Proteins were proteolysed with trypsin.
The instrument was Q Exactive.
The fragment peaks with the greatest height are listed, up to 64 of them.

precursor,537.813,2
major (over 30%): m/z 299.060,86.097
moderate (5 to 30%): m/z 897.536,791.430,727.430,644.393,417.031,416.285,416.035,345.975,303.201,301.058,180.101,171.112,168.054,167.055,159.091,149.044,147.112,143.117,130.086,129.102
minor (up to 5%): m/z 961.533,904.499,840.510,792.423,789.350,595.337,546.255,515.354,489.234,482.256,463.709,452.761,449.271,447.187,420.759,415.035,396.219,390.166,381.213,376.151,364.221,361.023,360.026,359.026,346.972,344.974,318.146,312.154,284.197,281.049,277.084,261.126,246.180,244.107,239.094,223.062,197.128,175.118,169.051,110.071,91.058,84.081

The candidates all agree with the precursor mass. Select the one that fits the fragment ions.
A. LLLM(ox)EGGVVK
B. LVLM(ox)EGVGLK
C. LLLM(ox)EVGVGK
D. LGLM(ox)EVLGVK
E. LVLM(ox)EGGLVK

Answer: D

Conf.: 99%
Fragment assignments:
y1+	147.112
y2+	246.180
y3+	303.201
y4+	416.285
y5+	515.354
y6+	644.393
y7+	791.430
y7++	396.219
y8++	452.761
y9+	961.533
b2+	171.112
b3+	284.197
y1-H2O+	129.102
y1-NH3+	130.086
y7-CH4SO+	727.430
y7-CH4SO++	364.221
y8-CH4SO+	840.510
y8-CH4SO++	420.759
y9-CH4SO+	897.536
a2+	143.117
LM(ox) internal	261.126
M(ox)E internal	277.084
GLM(ox) internal	318.146
M(ox)EV internal	376.151
LM(ox)E internal	390.166
GLM(ox)E internal	447.187
LM(ox)EV internal	489.234
K-NH3 immonium	84.081
L/I immonium	86.097